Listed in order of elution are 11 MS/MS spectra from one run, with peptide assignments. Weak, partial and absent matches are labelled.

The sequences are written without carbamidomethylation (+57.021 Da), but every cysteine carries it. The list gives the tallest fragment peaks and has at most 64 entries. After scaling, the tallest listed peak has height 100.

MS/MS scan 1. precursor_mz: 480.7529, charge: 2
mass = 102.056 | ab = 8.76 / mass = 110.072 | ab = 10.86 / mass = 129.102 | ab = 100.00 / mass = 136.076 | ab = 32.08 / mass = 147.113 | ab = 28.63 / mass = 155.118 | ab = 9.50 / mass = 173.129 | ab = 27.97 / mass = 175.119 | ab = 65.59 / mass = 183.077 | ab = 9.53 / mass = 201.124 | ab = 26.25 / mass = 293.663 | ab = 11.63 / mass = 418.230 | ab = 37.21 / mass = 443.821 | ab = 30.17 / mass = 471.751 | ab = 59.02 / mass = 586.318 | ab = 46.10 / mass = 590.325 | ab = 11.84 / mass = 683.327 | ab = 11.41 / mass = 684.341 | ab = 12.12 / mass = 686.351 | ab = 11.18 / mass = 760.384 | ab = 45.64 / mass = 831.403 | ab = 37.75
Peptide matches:
1. LSSSPAPSSK, 0.85
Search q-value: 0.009
Stretches of unproven order: L1-S2, P5-A6, P7-S9
Peak annotations: 129.10 -> y1-H2O, 147.11 -> y1, 173.13 -> a2, 201.12 -> b2, 293.66 -> y6^2, 418.23 -> y4, 471.75 -> parent-H2O^2, 586.32 -> y6, 760.38 -> y8

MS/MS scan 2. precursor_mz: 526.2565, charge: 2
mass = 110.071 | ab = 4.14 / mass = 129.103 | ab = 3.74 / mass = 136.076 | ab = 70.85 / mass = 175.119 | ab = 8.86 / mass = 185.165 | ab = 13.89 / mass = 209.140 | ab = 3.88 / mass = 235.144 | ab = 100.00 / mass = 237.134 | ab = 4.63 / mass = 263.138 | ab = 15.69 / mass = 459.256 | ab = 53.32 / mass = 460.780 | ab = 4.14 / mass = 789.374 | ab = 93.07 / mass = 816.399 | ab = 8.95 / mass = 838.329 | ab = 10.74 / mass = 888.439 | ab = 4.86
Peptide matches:
1. YVSNEPGASK, 0.90
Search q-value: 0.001
Stretches of unproven order: S3-E5, P6-K10
Peak annotations: 129.10 -> y1-H2O, 136.08 -> imm Y, 235.14 -> a2, 263.14 -> b2, 459.26 -> y5, 789.37 -> y8, 888.44 -> y9

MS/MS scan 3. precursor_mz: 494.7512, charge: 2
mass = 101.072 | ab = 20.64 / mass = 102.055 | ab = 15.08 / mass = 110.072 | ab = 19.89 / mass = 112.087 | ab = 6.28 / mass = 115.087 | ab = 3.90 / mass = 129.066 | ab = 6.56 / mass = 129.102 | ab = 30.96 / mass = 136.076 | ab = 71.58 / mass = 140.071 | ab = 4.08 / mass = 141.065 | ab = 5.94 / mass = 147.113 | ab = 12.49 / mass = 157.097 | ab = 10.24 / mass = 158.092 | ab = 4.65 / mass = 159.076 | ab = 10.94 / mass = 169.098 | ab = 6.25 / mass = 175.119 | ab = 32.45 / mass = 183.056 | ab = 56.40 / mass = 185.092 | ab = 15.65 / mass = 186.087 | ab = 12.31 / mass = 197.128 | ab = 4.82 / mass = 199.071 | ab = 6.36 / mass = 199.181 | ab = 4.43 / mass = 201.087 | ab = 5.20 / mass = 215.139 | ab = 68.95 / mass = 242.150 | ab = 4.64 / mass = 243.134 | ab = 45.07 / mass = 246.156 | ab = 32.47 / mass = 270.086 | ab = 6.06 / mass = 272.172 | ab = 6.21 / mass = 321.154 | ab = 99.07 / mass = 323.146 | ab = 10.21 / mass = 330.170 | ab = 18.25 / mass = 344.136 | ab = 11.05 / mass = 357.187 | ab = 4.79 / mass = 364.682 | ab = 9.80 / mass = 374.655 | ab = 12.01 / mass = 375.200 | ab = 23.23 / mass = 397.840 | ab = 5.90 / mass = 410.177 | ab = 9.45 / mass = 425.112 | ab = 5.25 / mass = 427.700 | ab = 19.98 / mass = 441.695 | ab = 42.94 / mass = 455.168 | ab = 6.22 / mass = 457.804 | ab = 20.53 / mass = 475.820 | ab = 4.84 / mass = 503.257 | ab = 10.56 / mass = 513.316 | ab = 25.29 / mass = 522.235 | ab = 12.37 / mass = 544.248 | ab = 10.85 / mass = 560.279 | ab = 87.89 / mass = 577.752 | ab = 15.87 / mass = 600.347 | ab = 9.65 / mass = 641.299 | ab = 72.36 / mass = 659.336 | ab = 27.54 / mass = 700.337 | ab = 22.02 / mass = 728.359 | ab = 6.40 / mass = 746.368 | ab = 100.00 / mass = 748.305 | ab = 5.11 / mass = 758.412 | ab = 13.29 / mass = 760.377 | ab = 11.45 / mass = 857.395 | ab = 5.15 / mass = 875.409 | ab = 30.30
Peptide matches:
1. IESPNEATK, 0.65
Peak annotations: 102.06 -> imm E, 129.10 -> y1-H2O, 147.11 -> y1, 215.14 -> a2, 243.13 -> b2, 330.17 -> b3, 364.68 -> y7-H2O^2, 659.34 -> y6, 728.36 -> y7-H2O, 746.37 -> y7, 857.40 -> y8-H2O, 875.41 -> y8

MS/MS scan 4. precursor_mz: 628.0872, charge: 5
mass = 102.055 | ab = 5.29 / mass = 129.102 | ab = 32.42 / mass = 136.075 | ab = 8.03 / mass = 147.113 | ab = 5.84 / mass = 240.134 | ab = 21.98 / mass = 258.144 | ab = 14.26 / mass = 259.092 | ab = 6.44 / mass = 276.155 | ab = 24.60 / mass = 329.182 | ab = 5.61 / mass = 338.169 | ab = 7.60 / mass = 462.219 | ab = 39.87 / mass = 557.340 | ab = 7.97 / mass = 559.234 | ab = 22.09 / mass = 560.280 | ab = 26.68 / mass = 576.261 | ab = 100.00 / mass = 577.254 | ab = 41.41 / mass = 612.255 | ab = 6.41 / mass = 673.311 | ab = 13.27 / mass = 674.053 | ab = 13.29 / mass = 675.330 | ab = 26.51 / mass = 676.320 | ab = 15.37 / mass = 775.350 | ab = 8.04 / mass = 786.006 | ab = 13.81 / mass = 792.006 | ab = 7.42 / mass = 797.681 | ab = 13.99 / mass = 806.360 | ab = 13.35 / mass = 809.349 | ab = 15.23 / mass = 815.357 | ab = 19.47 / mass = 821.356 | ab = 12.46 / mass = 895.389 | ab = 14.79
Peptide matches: not identified

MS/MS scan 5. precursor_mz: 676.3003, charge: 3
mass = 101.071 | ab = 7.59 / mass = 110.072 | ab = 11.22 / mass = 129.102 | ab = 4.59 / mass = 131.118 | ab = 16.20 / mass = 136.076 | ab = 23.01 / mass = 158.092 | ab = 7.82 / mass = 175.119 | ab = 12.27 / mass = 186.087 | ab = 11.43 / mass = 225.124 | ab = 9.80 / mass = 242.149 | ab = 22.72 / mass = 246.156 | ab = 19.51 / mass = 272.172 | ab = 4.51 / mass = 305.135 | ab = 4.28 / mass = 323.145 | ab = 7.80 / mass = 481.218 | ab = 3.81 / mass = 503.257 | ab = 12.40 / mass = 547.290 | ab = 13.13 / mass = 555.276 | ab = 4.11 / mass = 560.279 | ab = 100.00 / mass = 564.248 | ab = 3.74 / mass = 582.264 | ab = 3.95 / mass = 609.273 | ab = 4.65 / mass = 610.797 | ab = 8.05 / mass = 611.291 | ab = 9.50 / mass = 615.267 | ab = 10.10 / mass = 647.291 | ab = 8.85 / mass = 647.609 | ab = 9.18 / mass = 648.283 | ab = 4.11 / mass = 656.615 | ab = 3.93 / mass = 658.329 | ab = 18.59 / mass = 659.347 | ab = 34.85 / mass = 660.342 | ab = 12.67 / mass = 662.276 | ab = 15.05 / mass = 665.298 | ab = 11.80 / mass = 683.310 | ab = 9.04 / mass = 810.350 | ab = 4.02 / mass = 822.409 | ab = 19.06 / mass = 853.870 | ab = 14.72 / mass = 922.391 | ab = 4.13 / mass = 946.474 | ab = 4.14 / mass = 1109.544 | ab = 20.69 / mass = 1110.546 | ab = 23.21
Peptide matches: unidentified

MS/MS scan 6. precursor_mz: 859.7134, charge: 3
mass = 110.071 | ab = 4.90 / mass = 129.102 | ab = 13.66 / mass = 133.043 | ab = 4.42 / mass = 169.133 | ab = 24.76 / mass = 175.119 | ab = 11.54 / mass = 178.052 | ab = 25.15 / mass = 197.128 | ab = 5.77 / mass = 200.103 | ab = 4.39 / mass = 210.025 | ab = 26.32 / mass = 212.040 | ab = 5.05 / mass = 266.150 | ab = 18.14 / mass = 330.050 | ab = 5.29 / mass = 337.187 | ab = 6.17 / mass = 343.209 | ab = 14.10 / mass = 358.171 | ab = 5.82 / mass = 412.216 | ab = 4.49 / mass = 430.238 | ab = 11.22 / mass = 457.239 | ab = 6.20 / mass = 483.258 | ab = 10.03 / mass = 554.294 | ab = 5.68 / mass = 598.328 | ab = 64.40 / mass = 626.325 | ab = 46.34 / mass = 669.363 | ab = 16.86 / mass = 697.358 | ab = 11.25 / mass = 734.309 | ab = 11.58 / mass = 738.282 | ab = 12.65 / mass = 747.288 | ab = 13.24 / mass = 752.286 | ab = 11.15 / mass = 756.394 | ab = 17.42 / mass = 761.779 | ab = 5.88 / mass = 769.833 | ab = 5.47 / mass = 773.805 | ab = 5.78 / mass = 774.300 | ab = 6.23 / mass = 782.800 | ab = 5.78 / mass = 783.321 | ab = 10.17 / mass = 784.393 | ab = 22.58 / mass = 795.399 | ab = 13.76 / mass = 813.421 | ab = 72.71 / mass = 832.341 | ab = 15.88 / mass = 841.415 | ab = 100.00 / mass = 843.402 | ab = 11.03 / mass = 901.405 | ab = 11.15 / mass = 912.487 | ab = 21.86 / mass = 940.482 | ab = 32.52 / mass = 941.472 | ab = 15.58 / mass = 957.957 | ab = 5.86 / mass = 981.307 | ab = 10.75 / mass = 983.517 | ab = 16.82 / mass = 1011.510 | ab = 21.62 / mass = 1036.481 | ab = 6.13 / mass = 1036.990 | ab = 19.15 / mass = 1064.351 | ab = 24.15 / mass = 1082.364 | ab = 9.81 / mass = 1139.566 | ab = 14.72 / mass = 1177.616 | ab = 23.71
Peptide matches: no reliable match

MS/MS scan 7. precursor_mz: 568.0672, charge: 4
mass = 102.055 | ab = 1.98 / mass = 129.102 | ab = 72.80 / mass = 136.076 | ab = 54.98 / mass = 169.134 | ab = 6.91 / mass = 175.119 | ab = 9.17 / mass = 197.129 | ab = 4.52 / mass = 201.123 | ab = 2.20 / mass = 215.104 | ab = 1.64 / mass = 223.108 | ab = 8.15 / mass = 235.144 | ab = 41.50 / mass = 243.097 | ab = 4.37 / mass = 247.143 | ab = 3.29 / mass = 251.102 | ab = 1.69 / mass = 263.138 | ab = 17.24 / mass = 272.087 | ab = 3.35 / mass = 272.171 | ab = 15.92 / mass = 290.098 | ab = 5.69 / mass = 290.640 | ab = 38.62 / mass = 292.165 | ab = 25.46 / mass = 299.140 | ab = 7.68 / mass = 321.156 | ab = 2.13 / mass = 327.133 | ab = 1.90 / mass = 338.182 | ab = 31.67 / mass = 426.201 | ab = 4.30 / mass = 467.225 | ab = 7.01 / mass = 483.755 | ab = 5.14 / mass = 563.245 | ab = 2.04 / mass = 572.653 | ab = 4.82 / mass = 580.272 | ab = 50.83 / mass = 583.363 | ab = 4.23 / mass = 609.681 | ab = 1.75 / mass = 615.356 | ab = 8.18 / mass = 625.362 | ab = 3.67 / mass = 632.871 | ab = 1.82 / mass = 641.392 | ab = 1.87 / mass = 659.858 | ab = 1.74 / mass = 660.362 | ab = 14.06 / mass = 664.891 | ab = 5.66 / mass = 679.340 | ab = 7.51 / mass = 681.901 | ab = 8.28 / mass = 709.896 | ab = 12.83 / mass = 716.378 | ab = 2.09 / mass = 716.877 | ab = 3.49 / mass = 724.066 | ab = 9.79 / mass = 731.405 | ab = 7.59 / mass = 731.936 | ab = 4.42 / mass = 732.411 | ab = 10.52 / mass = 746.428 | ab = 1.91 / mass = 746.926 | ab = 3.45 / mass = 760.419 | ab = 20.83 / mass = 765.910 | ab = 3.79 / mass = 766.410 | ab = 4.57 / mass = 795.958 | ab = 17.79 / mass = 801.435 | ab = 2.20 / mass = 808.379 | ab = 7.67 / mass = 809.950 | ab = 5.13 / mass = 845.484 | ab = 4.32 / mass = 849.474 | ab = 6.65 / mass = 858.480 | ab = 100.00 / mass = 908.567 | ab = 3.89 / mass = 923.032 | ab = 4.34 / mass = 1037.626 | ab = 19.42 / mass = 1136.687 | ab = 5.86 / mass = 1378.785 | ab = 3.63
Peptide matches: none found

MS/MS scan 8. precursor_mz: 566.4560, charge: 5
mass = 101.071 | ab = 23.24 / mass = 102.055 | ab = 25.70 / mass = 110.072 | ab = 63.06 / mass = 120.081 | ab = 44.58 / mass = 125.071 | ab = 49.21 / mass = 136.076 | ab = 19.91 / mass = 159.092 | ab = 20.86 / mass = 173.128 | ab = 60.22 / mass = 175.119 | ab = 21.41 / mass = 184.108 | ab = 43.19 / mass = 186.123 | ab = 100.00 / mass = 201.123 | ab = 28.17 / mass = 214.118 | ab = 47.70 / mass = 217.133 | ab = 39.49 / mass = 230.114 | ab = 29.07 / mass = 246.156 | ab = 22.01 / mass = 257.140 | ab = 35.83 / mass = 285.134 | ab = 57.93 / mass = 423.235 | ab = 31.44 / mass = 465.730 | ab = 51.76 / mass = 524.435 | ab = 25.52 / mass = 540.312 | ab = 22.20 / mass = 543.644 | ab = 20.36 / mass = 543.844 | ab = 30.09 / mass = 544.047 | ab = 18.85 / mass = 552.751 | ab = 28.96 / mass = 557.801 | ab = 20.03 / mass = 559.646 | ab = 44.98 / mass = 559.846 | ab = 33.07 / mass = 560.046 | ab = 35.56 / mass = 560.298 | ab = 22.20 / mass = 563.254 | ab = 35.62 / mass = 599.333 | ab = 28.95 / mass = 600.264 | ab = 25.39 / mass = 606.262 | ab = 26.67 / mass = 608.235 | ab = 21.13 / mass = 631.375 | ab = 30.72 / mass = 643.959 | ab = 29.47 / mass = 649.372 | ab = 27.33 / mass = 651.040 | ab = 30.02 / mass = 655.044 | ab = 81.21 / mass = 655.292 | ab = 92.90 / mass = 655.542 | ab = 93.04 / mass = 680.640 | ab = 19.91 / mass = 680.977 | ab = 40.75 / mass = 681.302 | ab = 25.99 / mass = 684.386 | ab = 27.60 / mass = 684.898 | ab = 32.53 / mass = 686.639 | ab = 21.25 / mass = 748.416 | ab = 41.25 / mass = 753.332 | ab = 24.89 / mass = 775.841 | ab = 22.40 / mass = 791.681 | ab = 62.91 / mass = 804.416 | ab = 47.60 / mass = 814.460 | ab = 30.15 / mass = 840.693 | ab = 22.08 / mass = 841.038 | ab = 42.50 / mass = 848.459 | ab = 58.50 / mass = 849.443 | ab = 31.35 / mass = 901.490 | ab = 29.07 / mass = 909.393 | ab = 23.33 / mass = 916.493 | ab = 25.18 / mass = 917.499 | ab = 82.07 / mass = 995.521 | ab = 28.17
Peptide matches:
1. NPPFDAEQLEHCREEETWHTFR, 0.90
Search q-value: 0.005
Stretches of unproven order: A6-E7, C12-W18, T20-F21
Peak annotations: 101.07 -> imm Q, 102.06 -> imm E, 110.07 -> imm H, 120.08 -> imm F, 159.09 -> imm W, 175.12 -> y1, 184.11 -> a2, 423.24 -> y3, 543.64 -> y21^5, 543.84 -> y21^5 iso1, 544.05 -> y21^5 iso2, 560.30 -> y4, 563.25 -> y12^3, 606.26 -> y13^3, 643.96 -> y14^3, 686.64 -> y15^3, 753.33 -> y17^3, 775.84 -> y11^2, 791.68 -> y18^3, 840.69 -> y19^3

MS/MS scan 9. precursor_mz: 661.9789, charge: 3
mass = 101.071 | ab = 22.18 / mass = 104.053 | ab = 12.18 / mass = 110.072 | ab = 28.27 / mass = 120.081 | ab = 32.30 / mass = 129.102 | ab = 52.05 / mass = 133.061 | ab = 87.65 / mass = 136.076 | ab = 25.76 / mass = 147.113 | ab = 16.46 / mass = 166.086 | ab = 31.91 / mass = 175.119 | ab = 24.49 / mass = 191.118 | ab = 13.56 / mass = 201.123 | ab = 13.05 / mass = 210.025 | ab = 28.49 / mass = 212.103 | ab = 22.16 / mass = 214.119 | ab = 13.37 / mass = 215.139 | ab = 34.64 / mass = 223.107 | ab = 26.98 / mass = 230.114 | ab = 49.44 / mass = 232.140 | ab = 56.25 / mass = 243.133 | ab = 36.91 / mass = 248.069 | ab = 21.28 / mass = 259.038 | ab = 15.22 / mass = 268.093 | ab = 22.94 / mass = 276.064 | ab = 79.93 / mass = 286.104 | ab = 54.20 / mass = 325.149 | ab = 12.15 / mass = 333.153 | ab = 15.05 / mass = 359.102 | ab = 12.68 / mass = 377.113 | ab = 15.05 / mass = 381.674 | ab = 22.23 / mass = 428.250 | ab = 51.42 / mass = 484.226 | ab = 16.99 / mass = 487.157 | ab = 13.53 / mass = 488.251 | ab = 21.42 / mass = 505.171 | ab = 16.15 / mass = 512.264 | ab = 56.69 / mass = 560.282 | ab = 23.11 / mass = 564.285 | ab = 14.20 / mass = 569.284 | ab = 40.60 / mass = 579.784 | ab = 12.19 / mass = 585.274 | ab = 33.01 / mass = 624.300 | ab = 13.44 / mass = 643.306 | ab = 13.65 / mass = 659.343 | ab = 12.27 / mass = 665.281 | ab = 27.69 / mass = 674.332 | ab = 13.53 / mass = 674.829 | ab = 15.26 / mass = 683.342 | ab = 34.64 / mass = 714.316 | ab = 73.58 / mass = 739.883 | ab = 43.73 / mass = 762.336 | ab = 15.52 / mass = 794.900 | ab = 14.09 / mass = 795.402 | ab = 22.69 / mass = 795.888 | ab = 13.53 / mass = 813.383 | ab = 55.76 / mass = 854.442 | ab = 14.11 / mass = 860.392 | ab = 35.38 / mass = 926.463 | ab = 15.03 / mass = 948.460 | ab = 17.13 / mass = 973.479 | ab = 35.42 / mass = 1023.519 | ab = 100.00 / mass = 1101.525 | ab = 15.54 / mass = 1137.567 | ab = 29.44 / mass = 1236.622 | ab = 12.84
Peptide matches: not identified

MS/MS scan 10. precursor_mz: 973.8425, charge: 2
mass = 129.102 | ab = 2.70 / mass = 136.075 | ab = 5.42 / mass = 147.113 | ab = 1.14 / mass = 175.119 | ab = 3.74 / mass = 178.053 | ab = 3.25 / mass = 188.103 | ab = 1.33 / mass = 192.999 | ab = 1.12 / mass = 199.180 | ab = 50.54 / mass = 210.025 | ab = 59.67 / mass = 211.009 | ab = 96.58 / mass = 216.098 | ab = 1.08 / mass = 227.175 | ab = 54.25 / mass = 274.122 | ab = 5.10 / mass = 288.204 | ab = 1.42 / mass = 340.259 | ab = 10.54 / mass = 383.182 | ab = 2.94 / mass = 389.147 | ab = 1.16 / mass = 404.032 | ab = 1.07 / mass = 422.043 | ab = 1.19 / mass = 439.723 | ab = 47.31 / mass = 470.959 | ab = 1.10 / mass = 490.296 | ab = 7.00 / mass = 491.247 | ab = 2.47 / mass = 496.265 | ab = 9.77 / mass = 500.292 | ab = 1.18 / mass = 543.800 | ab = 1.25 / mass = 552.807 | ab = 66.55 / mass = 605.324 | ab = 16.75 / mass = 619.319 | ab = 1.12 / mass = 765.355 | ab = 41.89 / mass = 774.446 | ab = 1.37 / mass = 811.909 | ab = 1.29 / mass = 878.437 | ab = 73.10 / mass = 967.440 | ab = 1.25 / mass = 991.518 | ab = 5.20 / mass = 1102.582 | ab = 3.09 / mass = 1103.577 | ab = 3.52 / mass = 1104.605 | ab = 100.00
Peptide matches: no reliable match

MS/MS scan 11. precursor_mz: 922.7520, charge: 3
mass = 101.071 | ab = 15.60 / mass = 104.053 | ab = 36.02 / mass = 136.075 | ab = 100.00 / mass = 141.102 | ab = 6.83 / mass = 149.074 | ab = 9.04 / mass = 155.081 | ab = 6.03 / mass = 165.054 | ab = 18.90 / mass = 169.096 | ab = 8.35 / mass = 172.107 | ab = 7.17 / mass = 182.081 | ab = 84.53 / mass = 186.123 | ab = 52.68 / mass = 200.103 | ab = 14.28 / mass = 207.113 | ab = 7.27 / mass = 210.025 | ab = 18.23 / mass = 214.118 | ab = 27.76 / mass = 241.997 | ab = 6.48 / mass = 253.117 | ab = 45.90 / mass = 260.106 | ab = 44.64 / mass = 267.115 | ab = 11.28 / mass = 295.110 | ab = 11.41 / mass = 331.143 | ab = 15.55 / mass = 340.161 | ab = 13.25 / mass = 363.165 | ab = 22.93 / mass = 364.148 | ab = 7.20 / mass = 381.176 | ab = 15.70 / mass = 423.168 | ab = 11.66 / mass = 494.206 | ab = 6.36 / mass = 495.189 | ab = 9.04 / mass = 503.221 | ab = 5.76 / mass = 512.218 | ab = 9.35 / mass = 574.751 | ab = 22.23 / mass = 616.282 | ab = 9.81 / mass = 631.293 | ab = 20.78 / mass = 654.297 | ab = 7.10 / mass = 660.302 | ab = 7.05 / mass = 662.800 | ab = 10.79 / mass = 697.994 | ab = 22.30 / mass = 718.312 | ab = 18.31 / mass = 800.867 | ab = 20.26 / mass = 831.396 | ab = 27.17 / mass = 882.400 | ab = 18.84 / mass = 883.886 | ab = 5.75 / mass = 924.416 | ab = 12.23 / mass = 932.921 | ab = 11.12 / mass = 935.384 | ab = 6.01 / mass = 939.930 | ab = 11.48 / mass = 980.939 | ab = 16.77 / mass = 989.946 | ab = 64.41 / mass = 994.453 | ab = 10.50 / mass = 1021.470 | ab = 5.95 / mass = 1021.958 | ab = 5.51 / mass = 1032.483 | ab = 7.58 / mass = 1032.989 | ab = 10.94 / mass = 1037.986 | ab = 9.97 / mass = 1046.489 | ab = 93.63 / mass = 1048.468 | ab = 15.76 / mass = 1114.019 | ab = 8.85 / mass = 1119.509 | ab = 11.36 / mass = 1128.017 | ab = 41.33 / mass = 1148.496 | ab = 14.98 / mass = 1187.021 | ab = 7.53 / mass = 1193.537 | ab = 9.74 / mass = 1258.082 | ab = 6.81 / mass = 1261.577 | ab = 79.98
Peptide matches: unidentified

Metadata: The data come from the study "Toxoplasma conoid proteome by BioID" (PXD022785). Species sampled: Toxoplasma gondii RH. About 2 billion tachyzoites given 150 µM biotin for 24 h, lysed in RIPA, streptavidin magnetic bead enrichment, on-bead trypsin digestion, C18 desalting; nano-UPLC C18 30-min gradient, Q Exactive DDA top-20 HCD, positive mode. Sample conditions: strain: RH Δku80 TATi; material: tachyzoites; treatment: biotin; dose: 150 µM; time: 24 h; medium: ED1 medium in human foreskin fibroblasts; extract: streptavidin pulldown. Cleavage enzyme: trypsin. What were the spectra measured on? Q Exactive.